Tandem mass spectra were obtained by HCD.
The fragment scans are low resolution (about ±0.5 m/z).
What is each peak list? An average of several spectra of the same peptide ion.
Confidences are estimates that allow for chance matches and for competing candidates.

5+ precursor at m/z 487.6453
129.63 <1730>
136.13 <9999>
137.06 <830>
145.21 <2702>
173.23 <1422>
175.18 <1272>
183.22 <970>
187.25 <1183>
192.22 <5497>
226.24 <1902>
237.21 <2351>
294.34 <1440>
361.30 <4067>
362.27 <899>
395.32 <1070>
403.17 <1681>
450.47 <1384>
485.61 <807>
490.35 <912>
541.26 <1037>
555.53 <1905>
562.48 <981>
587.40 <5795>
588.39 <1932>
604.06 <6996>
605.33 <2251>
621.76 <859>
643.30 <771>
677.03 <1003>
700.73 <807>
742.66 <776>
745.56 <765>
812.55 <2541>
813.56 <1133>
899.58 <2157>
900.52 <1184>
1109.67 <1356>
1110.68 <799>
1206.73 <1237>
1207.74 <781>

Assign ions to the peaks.
y1+ +R = 175.18, y2+ +W = 361.30, y3+ +E = 490.35, y4+ +P = 587.40, y4++ = 294.34, y6+ +PK = 812.55, y7+ +S = 899.58, y7++ = 450.47, y9+ +PI = 1109.67, y9++ = 555.53, y10+ +P = 1206.73, y10++ = 604.06, y10+++ = 403.17, y14+++ = 562.48, y17+++ +TLE = 677.03, y18+++ +A = 700.73, a2+ = 237.21, Y immonium = 136.13, y2+ iso1 = 362.27, y4+ iso1 = 588.39, y6+ iso1 = 813.56, y7+ iso1 = 900.52, y9+ iso1 = 1110.68, y10+ iso1 = 1207.74

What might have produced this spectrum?
YTAATLEHGM(+15.99)HPPISPKPEWR
ID confidence: 0.99
Other contenders: none

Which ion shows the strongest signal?
mz=136.13; ion=Y immonium; description=the immonium ion of tyrosine

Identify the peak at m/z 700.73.
That's y18+++ at m/z 700.73, in other words the last 18 residues (ATLEHGMHPPISPKPEWR), charge 3+.